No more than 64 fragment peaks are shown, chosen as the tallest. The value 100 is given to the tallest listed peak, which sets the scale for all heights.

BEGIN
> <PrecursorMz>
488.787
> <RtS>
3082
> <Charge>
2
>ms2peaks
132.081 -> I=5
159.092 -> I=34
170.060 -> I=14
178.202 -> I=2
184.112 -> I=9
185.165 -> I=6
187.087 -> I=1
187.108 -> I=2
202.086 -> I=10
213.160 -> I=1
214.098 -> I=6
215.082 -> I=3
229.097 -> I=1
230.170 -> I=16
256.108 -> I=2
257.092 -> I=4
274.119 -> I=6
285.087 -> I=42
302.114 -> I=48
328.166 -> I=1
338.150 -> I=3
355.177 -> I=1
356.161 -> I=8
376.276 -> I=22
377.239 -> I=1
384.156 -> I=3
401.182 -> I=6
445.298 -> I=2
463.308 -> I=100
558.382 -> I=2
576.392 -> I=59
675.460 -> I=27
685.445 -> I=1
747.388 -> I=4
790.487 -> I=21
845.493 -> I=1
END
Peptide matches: {"M(ox)PGVTVK(tmt)": "65%", "MP(ox)GVTVK(tmt)": "10%"}
These differ only in where the modification sits.
Measured neutral mass: 975.559 Da
Fragment matches under the best match: y1 +K(tmt) at 376.28; y3 +TV at 576.39; y4 +V at 675.46; b3 +M(ox)PG at 302.11; b4 +V at 401.18; y3-H2O at 558.38; a3 at 274.12; cleaved tag at 230.17

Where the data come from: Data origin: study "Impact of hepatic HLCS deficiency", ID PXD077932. The sample originates from Mus musculus. Sample conditions: run type: fraction series; material: liver; genotype: Hlcs floxed; time: 24 h fasted; tmt mix: eGFP-injected control and iCre-injected Hlcs liver knockout; fraction: 13. Protease: trypsin. Acquisition: HCD on Orbitrap Fusion Lumos.